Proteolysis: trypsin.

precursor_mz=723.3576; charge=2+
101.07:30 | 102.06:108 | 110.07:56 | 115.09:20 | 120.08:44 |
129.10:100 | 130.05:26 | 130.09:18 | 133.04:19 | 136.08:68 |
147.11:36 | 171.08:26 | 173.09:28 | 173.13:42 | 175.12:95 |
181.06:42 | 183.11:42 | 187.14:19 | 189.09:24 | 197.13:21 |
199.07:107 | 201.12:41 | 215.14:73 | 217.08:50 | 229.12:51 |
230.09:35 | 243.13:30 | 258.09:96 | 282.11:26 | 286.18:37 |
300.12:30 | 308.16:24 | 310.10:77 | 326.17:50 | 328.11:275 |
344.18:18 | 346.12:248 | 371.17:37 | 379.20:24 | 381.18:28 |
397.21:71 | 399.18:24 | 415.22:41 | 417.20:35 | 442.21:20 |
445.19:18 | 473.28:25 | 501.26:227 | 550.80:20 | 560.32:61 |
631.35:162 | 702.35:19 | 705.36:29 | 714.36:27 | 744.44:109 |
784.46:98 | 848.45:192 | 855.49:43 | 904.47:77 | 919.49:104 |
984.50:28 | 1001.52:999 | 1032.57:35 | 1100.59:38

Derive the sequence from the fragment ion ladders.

Precursor m/z 723.3576, charge 2+, neutral mass 1444.701 Da.

y series | from C-terminus | start H2O + H+ (19.018):
y1 175.12: +156.10 = R
y? 473.28: +298.16 = residues not identified by this step
y? 560.32: +87.04 = S
y? 631.35: +71.03 = A
y? 744.44: +113.09 = L/I
y? 904.47: +160.03 = C(+57.02)
y? 1001.52: +97.05 = P
y? 1100.59: +99.07 = V
Subtracting the last y ion from MH+: 345.12 = residues not identified by this step

Start at 1.007 (a proton) and follow the b series from the N-terminus:
b2 217.08: +216.07 = a mass that would fit D + T, or E + S
b3 346.12: +129.04 = E
b4 445.19: +99.07 = V

These steps get as far as <gap 216.07>EVPC(cam)LAS<gap 298.16>R, leaving the gaps open. L = Leu or Ile.

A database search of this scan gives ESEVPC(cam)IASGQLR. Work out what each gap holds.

The gap of 216.07 is ES, calculated 216.075.
The gap of 298.16 is GQL, calculated 298.164.
The whole peptide comes to 1444.698 Da, against 1444.701 measured.

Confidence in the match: 99%
Peak labels: 101.07 (immonium Q) | 102.06 (a1) | 133.04 (immonium C(cam)) | 175.12 (y1) | 189.09 (a2) | 197.13 (int(VP)) | 199.07 (b2-H2O) | 201.12 (int(EV-CO)) | 217.08 (b2) | 229.12 (int(EV)) | 230.09 (int(PC(cam)-CO)) | 258.09 (int(PC(cam))) | 308.16 (int(EVP-H2O)) | 326.17 (int(EVP)) | 328.11 (b3-H2O) | 346.12 (b3) | 371.17 (int(PC(cam)I)) | 417.20 (a4) | 442.21 (int(PC(cam)IA)) | 445.19 (b4) | 473.28 (y4) | 501.26 (y9++) | 550.80 (y10++) | 560.32 (y5) | 631.35 (y6) | 744.44 (y7) | 904.47 (y8) | 984.50 (y9-NH3) | 1001.52 (y9) | 1100.59 (y10)